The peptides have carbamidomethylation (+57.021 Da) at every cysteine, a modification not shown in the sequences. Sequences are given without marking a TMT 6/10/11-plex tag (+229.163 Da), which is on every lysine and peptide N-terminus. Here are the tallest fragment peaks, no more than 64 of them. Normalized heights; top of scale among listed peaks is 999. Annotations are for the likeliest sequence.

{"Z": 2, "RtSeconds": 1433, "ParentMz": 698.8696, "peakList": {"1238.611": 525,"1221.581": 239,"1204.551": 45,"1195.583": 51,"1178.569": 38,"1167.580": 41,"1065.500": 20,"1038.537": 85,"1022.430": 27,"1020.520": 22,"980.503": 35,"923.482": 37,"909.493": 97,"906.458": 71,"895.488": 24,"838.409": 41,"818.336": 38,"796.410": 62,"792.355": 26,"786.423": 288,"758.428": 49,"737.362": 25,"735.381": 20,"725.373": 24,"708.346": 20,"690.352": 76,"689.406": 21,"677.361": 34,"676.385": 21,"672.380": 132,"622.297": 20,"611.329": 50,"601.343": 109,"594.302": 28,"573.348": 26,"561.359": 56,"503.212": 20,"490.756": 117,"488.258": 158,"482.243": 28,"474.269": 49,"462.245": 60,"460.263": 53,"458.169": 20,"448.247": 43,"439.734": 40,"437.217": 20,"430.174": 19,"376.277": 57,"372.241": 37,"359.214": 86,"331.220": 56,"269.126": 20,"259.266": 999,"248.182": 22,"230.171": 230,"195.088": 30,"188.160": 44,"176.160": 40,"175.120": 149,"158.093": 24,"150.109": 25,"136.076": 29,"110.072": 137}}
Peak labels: {"110.072": "immonium H", "158.093": "y1-17", "175.120": "y1", "195.088": "int(HG)", "230.171": "whole tag", "331.220": "a1", "359.214": "b1", "437.217": "int(HGLE)", "460.263": "a2", "462.245": "b6^2+", "474.269": "y4", "482.243": "b7-17^2+", "488.258": "b2", "490.756": "b7^2+", "573.348": "a3", "594.302": "y5-17", "601.343": "b3", "611.329": "y5", "672.380": "b4", "708.346": "y6-17", "725.373": "y6", "758.428": "a5", "786.423": "b5", "796.410": "y7", "895.488": "a6", "906.458": "b6-17", "909.493": "y8", "923.482": "b6", "980.503": "b7", "1020.520": "y9-18", "1038.537": "y9"}
Best hit: EEIANHGLER [99%]
Molecular formula: C56[13C]4H98N17[15N]O20; Precursor mass error: -4.5 ppm; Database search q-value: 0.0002; Protein match: GMP synthase [glutamine-hydrolyzing] (guaA, P29727); Position in protein: 421-430

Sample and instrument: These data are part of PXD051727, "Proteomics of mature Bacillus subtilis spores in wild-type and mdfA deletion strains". This one is from Bacillus subtilis PY79. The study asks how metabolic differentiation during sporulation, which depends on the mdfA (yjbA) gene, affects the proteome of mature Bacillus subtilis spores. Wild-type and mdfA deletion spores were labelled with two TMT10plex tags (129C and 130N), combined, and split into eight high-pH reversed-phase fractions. Experimental condition: strain: PY79; material: mature spores; extract: high pH reversed-phase peptide fraction; fraction: 1. The sample was digested using trypsin. Data were collected on Orbitrap Fusion.